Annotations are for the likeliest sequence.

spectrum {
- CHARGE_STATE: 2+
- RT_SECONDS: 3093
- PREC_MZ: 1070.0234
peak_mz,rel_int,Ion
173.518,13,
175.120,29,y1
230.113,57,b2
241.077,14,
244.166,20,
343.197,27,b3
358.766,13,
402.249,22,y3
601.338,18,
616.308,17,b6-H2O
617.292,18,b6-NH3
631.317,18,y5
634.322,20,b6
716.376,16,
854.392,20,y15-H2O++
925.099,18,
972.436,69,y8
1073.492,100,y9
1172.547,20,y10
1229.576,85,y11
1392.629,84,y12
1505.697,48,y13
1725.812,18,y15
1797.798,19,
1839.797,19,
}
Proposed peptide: TQIAGYLYGVTPEDNDQVR
Est. probability: 99%
PTMs: none
Calculated mass: 2138.0280 Da
Precursor mass error: +2.0 ppm
Bond coverage: 12 of 18
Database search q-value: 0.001
Observed mass: 2138.032 Da
Order not fixed by the main ion series: T1-Q2, G5-Y6, P12-D14, N15-D16, Q17-V18

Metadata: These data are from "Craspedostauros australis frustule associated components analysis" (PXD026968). The sample comes from Craspedostauros australis. Urea/DTT frustule extract or anion-exchange purified FACs run on 6% SDS-PAGE, bands or gel pieces excised, in-gel trypsin digest; nanoLC C18 (30 or 90 min gradient) on Q Exactive HF, DDA. Conditions of this sample: material: frustule (cell wall) extract. The protein sample was treated with trypsin for digestion. The instrument in this experiment was Q Exactive HF.